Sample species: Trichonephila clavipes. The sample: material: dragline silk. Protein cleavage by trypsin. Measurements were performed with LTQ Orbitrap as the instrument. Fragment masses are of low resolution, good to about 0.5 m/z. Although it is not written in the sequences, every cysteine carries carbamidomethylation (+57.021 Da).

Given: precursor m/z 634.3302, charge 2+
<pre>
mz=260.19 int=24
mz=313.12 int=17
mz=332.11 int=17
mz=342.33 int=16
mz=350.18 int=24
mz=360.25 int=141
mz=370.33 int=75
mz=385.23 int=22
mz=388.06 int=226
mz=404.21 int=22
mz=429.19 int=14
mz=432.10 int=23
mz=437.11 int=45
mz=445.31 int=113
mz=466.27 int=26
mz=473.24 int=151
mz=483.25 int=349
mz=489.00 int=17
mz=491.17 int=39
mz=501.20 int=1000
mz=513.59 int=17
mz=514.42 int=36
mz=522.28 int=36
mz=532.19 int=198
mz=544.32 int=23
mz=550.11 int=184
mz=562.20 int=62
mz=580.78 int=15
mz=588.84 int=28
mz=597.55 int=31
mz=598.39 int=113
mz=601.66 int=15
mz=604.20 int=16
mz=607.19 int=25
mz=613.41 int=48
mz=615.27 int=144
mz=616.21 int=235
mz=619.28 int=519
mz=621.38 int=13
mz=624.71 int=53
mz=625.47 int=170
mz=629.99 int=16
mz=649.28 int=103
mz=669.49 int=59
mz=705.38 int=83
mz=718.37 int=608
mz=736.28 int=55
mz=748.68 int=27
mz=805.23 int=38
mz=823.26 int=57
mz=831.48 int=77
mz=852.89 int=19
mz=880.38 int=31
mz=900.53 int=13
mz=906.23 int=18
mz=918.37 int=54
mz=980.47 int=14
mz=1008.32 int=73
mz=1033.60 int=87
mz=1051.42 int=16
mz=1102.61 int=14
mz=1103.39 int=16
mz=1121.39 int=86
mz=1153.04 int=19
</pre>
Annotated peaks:
  260.19 y2 +LK
  388.06 y3 +Q
  445.31 y4 +G
  619.28 y6 +SS
  718.37 y7 +V
  831.48 y8 +L
  918.37 y9 +S
  1033.60 y10 +D
  350.18 b3 +FSD
  437.11 b4 +S
  550.11 b5 +L
  649.28 b6 +V
  736.28 b7 +S
  823.26 b8 +S
  880.38 b9 +G
  1008.32 b10 +Q
  1121.39 b11 +L
  370.33 y3-18
  805.23 b8-18
  522.28 a5
  532.19 y5 or b5-18
  625.47 precursor-18^2+
Proposed sequence: FSDSLVSSGQLK (near certain)
Theoretical neutral mass: 1266.6456 Da | Bonds covered: 10 of 11 | Neutral mass: 1266.646 Da